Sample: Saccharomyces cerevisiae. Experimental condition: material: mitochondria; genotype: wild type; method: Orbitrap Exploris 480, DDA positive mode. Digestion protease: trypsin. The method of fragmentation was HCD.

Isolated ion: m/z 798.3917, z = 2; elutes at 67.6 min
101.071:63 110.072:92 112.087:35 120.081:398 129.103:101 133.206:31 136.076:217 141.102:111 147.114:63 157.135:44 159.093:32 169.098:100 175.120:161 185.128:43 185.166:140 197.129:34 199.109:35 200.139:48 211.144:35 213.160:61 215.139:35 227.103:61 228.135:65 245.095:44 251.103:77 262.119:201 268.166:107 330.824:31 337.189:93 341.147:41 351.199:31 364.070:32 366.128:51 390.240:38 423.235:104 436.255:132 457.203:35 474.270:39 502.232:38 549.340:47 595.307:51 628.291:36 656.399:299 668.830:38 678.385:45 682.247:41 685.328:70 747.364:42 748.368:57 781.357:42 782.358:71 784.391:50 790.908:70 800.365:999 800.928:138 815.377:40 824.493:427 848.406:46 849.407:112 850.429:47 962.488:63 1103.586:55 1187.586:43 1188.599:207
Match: FNFPELTASDLADR, probability 90%
Modifications: none
Formula: C71H106N18O24
Error: +3.8 ppm
Matched intensity: 19%
Cleavages seen: 6 of 13
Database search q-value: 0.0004
Protein's organism: Saccharomyces cerevisiae
Neutral mass: 1594.769 Da
Peak identities:
175.12: y1 +R
474.27: y4 +LAD
747.36: y7 +ASD
848.41: y8 +T
1187.59: y11 +PEL
262.12: b2 +FN
748.37: b6
849.41: b7 +T
245.10: b2-NH3
112.09: imm. R-NH3
120.08: imm. F